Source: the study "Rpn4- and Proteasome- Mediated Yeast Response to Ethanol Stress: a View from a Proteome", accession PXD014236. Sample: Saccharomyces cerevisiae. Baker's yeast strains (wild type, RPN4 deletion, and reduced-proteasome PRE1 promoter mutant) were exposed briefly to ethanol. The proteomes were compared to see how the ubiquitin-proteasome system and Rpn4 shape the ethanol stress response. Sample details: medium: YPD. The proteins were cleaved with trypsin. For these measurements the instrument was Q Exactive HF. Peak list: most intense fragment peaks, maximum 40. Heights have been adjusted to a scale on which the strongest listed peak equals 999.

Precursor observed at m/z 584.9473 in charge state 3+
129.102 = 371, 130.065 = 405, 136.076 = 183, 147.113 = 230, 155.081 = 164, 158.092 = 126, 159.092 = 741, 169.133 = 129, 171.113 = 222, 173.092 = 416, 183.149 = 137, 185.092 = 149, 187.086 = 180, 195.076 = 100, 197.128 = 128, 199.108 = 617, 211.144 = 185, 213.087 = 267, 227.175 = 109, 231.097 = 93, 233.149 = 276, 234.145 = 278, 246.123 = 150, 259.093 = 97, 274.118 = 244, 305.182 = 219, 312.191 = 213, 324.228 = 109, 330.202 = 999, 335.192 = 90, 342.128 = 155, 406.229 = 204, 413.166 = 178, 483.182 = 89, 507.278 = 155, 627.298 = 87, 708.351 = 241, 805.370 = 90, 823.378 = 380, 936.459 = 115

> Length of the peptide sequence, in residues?
It has 16 residues.

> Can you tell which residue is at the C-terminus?
Lysine [K].

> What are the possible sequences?
AEETISWLDSNTTASK, probability 99%

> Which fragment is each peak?
129.102: y1-H2O+
147.113: y1+
159.092: immonium W
173.092: a2+
234.145: y2+
305.182: y3+
406.229: y4+
413.166: b4-H2O+
507.278: y5+
708.351: y7+
805.370: y8-H2O+
823.378: y8+
936.459: y9+

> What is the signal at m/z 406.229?
The ion y4+ accounts for m/z 406.229: the last 4 residues (TASK), charge 1+.

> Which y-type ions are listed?
y1, y2, y3, y4, y5, y7, y8 and y9.

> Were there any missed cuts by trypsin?
No missed cleavages.